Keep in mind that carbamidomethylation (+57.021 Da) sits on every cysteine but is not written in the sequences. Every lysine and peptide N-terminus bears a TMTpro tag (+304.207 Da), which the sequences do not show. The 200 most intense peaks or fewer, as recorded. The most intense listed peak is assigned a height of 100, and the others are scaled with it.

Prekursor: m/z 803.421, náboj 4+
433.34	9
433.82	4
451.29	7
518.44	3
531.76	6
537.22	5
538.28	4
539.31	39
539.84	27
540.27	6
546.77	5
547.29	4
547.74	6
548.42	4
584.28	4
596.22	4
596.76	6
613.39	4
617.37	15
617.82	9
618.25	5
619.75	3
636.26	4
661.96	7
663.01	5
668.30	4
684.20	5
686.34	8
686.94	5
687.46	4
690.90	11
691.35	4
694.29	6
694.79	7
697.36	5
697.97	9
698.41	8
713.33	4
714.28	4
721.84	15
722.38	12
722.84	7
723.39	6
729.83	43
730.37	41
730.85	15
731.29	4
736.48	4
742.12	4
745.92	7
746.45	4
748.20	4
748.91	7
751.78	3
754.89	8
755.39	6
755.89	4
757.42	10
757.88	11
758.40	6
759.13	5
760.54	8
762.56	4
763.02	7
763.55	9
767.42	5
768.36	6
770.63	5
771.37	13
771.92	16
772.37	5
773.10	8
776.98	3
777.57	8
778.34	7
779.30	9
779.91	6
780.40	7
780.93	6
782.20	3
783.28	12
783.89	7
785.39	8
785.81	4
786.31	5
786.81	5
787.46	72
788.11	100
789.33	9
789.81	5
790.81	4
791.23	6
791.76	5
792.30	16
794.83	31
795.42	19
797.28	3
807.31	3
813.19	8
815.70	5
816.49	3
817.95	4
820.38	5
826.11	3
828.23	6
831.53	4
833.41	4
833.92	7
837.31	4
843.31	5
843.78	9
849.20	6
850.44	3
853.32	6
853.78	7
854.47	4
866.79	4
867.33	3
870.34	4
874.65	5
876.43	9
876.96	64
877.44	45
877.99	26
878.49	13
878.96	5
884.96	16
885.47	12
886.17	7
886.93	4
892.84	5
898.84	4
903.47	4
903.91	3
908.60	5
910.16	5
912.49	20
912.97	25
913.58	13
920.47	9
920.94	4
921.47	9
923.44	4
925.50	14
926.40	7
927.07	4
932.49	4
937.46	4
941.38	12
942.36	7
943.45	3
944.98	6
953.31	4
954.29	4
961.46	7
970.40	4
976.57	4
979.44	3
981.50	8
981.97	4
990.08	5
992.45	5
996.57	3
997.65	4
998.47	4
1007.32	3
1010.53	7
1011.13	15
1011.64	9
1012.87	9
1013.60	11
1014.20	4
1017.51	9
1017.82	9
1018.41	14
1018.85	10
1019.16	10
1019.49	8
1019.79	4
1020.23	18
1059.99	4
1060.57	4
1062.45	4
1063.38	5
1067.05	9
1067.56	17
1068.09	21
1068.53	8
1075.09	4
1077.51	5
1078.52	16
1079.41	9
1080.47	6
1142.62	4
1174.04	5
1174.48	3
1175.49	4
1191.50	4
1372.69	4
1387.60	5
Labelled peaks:
- y8, 941.38
- y9 +H, 1078.52
- y13(2+), 729.83
- y14(2+) +D, 787.46
- b4(2+), 539.31
- b6(2+) +GV, 617.37
- b7(2+) +F, 690.90
- b10(2+) +QED, 876.96
- b11(2+) +A, 912.97
- b14(2+) +PVI, 1067.05
- y7-H2O, 795.42
- b1 or b2(2+), 433.34
- y8 M+1, 942.36
- y9 M+1, 1079.41
Interpretation: QKPDGVFQEDAPVIHQEM[+15.9949]TGGFR
Match probability: 0.99
Intensity explained: 20% | Precursor neutral mass: 3209.655 Da | Residues whose order the peaks leave open: Q1-D4, G5-V6, Q8-E9, P12-I14, Q16-R23

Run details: The origin of the sample is Macaca mulatta. Sample conditions: run type: fraction series; material: seminal fluid; mixed conditions: pre-THC, moderate THC, heavy THC and post-discontinuation samples plus pooled reference. The digesting enzyme was trypsin. Instrument = Orbitrap Fusion. MS2 resolution: low (0.5 m/z tolerance).